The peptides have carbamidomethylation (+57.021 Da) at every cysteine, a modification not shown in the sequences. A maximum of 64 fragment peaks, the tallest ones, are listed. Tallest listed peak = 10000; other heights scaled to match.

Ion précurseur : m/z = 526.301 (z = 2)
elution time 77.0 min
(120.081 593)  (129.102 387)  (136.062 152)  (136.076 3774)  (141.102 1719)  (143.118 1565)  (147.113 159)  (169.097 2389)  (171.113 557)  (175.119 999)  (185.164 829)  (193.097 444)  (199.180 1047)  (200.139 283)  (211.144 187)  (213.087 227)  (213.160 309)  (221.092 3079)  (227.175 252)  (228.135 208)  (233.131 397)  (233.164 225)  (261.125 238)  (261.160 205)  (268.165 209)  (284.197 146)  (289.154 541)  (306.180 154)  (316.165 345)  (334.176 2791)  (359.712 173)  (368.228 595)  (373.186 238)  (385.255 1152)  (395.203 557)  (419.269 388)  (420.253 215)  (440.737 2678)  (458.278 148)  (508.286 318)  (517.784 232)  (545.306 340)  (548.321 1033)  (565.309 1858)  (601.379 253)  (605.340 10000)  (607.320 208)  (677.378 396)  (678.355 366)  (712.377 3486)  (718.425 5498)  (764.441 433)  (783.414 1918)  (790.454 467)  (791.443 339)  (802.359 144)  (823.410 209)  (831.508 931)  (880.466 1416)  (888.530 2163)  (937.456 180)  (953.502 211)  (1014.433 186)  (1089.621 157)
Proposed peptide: YGLIGYPLR
Estimated confidence: 0.99
Mods: none; Molecular formula: C51H78N12O12; Calculated monoisotopic mass: 1050.5862 Da; Neutral mass: 1050.587 Da
What each peak is: 175.119 is y1; 385.255 is y3; 548.321 is y4; 605.340 is y5; 718.425 is y6; 359.712 is y6^2; 831.508 is y7; 888.530 is y8; 221.092 is b2; 334.176 is b3; 368.228 is y3-17; 316.165 is b3-18; 193.097 is a2; 306.180 is a3; 517.784 is prec-17^2; 199.180 is internal-LI-28; 211.144 is internal-PL; 227.175 is internal-LI; 261.125 is internal-YP; 284.197 is internal-GLI; 136.076 is Imm-Y
Likely co-fragmented peptide: GLPAFGIYGR, charge 2, m/z 525.79; its peaks: 171.113 is b2; 268.165 is b3; 395.203 is y3; 508.286 is y4; 565.309 is y5; 712.377 is y6; 783.414 is y7; 880.466 is y8

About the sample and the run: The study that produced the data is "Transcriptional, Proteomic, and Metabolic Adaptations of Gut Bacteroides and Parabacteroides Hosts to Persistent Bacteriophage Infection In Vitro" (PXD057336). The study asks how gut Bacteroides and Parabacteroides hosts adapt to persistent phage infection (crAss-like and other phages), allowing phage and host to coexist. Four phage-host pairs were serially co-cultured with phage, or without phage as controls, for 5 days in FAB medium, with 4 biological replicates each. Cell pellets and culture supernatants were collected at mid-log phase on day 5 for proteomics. The sample was digested using trypsin. Spectra were acquired by HCD fragmentation; the instrument was Orbitrap Exploris 480.